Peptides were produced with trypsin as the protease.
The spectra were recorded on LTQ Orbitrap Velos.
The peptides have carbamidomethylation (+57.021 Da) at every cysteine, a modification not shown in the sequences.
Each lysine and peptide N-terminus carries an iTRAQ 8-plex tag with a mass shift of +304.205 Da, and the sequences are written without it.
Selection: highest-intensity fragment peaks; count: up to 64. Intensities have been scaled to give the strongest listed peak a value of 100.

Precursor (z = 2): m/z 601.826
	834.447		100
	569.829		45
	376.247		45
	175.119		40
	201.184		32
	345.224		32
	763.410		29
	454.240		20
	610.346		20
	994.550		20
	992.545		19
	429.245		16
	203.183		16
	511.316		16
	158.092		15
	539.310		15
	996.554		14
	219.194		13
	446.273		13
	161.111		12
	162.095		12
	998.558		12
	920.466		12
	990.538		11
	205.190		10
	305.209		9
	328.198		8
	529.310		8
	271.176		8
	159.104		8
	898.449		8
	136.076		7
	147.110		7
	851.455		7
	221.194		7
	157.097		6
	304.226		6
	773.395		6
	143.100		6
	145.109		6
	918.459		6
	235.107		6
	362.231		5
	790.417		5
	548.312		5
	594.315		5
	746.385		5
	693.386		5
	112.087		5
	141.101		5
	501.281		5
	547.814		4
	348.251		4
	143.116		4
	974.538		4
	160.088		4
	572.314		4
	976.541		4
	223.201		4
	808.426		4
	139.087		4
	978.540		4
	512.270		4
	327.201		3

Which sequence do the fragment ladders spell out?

For precursor m/z 601.826 and charge 2+: neutral mass 1201.637 Da.

y series, read from the C-terminus, beginning at water plus a proton (19.018):
y1 175.119: +156.101 = R
y3 345.224: +170.105 = possibly A + V, or G + L/I (order not shown)
y4 446.273: +101.049 = T
Mass difference, last y ion to MH+: 756.37 = an unresolved gap

Reading from the N-terminal end, the b series starts at a proton (1.007):
b1 376.247: +375.240 = A with the terminal +304.21
b2 539.310: +163.063 = Y
b3 610.346: +71.036 = A

Between the cleavages of b 610.346 and y 446.273, by the precursor mass: 147.03 = M(+15.99)

Result: AYAM(ox)T<170.105>R, incomplete where a mass is shown.

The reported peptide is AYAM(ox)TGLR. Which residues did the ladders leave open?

- GL: calculated 170.106, observed 170.105
Whole peptide: calculated 1201.643 Da, measured 1201.637.

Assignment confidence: 0.99
Assignments: 569.829 precursor-CH4SO++, 376.247 b1, 175.119 y1, 345.224 y3, 763.410 y7-CH4SO, 610.346 b3, 429.245 y4-NH3, 511.316 a2, 158.092 y1-NH3, 539.310 b2, 446.273 y4, 305.209 intact tag, 328.198 y3-NH3, 529.310 y5-CH4SO, 271.176 y2-NH3, 136.076 Imm-Y, 851.455 b6-CH4SO, 693.386 b4-CH4SO, 112.087 Imm-R-NH3, 348.251 a1